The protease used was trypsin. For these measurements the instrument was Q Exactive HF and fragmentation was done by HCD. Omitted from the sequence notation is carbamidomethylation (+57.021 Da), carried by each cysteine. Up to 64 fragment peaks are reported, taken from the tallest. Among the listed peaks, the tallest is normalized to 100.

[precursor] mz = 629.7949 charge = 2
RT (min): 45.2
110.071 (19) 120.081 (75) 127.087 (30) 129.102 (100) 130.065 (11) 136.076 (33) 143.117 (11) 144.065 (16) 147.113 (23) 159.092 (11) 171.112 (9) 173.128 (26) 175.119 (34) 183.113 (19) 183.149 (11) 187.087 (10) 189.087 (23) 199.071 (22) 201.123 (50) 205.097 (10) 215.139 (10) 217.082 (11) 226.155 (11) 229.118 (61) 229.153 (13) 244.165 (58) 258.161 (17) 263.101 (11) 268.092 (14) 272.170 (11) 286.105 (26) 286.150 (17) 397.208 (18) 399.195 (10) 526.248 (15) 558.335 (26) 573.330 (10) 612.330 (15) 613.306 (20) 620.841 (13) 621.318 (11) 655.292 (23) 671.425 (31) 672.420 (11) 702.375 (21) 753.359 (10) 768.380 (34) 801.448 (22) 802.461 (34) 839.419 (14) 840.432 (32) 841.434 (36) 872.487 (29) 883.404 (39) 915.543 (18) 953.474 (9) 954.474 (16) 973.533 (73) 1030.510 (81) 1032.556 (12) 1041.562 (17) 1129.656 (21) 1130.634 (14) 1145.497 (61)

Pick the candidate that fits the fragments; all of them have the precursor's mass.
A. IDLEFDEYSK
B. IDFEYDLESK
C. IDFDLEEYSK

C, which is IDFDLEEYSK. b and y ions with a match: 5 for A, 4 for B and 8 for C.

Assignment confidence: high
Fragment annotation:
* 129.102 = y1-H2O
* 120.081 = imm. F
* 229.118 = b2
* 1145.497 = y9
* 201.123 = a2
* 883.404 = y7
* 768.380 = y6
* 136.076 = imm. Y
* 147.113 = y1
* 655.292 = y5
* 397.208 = y3
* 526.248 = y4